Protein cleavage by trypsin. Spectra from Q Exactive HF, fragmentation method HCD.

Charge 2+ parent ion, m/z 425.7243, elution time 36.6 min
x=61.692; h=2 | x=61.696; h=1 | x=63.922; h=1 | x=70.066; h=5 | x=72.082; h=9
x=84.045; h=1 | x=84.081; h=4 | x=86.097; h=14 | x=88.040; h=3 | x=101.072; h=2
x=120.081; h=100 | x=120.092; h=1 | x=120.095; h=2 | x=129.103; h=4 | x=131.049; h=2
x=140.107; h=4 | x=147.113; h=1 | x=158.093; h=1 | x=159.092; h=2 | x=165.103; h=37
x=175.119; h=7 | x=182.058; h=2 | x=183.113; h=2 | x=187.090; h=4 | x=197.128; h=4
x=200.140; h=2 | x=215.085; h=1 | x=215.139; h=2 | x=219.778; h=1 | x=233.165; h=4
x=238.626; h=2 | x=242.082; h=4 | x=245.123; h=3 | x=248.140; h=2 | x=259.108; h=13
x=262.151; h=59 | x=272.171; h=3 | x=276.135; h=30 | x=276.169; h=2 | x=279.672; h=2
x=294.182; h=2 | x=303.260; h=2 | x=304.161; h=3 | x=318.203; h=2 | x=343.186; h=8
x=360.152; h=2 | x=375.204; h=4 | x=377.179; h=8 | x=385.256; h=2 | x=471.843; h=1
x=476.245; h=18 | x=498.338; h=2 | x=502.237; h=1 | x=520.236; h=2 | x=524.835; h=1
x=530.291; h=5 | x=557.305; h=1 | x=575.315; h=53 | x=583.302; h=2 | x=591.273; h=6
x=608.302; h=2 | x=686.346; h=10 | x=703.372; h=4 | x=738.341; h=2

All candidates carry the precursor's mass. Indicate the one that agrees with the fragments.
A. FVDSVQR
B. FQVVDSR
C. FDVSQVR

B fits best. Count the b and y ions that match: 2 for A, 9 for B and 2 for C.

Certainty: 99%
Assignments: y1 (175.119) | y2 (262.151) | y3 (377.179) | y4 (476.245) | y4^2 (238.626) | y5 (575.315) | y6 (703.372) | b2 (276.135) | b3 (375.204) | y1-NH3 (158.093) | y2-NH3 (245.123) | y3-NH3 (360.152) | y5-H2O (557.305) | y6-NH3 (686.346) | y6-H2O^2 (343.186) | b2-NH3 (259.108) | a2 (248.140) | immonium V (72.082) | immonium Q-NH3 (84.045) | immonium D (88.040) | immonium Q (101.072) | immonium F (120.081)